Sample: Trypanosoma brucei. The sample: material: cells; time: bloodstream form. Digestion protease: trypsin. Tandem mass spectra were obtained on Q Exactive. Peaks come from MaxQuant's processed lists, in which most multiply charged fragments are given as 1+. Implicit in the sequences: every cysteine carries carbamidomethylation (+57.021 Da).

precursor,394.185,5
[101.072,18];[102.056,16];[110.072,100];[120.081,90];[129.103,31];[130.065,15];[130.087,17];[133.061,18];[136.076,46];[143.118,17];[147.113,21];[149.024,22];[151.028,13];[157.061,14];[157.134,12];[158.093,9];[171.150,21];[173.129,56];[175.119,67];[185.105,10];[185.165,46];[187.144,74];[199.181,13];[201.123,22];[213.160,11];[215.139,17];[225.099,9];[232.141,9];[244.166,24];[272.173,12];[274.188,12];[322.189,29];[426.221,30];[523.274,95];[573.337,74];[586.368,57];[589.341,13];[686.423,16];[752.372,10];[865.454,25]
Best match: TIDCEFSHFAVHPGHGR (prob. 90%)
PTMs: only the fixed ones; Chemical formula: C86H123N27O25S; Monoisotopic mass: 1965.8904 Da; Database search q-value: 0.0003
Fragment matches:
imm(E)	102.056
imm(H)	110.072
imm(F)	120.081
y1-NH3	158.093
y1	175.119
y3++	185.105
a2	187.144
b2	215.139
internal-SH	225.099
y2	232.141
y4	426.221
y5	523.274